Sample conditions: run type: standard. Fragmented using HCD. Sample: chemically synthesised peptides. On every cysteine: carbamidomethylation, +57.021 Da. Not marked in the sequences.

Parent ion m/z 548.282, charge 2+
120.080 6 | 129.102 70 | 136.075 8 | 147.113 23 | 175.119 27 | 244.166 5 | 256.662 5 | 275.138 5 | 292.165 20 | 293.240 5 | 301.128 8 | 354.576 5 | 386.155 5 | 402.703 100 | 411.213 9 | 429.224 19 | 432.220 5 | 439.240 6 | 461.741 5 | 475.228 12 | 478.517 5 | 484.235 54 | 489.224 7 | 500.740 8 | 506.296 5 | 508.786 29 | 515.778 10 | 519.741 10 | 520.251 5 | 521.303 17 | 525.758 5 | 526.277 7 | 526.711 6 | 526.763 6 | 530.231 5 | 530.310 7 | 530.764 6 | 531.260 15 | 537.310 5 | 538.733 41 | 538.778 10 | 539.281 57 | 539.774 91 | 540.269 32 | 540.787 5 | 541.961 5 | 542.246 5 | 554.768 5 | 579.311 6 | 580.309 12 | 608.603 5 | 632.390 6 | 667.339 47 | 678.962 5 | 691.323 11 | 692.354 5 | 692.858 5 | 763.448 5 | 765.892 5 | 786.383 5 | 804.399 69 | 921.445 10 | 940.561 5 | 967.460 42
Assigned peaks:
175.119: y1 +R
580.309: y4 +YLE
667.339: y5 +S
804.399: y6 +H
402.703: y6^2
967.460: y7 +Y
484.235: y7^2
292.165: b2 +KY
429.224: b3 +H
921.445: b7
786.383: y6-H2O
475.228: y7-H2O^2
275.138: b2-NH3
411.213: b3-H2O
539.281: precursor-H2O^2
539.774: precursor-NH3^2
301.128: YH internal
136.075: immonium Y
Best match: KYHSYLER (98%)
Matched intensity: 57%; Stretches of unproven order: Y5-E7